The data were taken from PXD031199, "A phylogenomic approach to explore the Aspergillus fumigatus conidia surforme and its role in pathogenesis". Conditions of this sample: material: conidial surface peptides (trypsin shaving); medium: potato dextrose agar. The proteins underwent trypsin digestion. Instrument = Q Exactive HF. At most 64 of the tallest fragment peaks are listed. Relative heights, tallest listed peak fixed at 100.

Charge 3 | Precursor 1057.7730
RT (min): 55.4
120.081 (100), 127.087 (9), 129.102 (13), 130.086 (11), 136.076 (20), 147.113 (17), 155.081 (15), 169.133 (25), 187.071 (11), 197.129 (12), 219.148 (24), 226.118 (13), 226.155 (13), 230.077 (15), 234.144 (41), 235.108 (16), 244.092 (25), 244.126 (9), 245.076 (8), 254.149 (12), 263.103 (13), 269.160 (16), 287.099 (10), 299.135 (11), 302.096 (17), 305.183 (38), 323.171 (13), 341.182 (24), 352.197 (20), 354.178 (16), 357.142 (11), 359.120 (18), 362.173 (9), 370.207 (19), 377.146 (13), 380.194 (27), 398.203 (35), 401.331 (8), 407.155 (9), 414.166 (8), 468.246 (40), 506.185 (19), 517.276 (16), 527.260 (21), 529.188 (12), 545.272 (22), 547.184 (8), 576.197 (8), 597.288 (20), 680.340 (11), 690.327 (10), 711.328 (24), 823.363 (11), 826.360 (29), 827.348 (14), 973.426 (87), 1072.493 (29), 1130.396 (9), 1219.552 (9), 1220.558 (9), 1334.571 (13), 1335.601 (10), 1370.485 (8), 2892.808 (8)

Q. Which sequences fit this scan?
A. GSGPVFYDGPSGDDEGNDADFVFDNEYASK
Reliability: very high, 99%

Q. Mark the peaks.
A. 120.08: imm. F, 127.09: int. GP-CO, 129.10: y1-H2O, 130.09: y1-NH3, 136.08: imm. Y, 147.11: y1, 155.08: int. GP, 169.13: int. PV-CO, 187.07: int. EG, 197.13: int. PV, 230.08: int. ND, 234.14: y2, 235.11: int. YA, 244.09: int. NE, 245.08: int. DE, 254.15: int. GPV, 263.10: int. DF, 287.10: int. GND, 299.14: b4, 302.10: int. DEG, 305.18: y3, 341.18: int. SGPV, 357.14: int. DGPS, 359.12: int. DNE, 362.17: int. DFV, 370.21: a5, 377.15: int. FDN, 380.19: b5-H2O, 398.20: b5, 407.16: int. NEY, 468.25: y4, 506.19: int. FDNE, 517.28: a6, 527.26: b6-H2O, 545.27: b6, 597.29: y5, 690.33: b7-H2O, 711.33: y6, 823.36: b8, 826.36: y7, 973.43: y8, 1072.49: y9, 1219.55: y10, 1220.56: y10 M+1

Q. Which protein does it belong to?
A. Cell surface glycoprotein 1 (ALT_5444, A0AAN4TBB7, Aspergillus lentulus), residues 569 to 598 (shared; other genes: 2).

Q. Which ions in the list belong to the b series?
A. b4, b5, b6 and b8.

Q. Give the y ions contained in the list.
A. y1, y2, y3, y4, y5, y6, y7, y8, y9 and y10.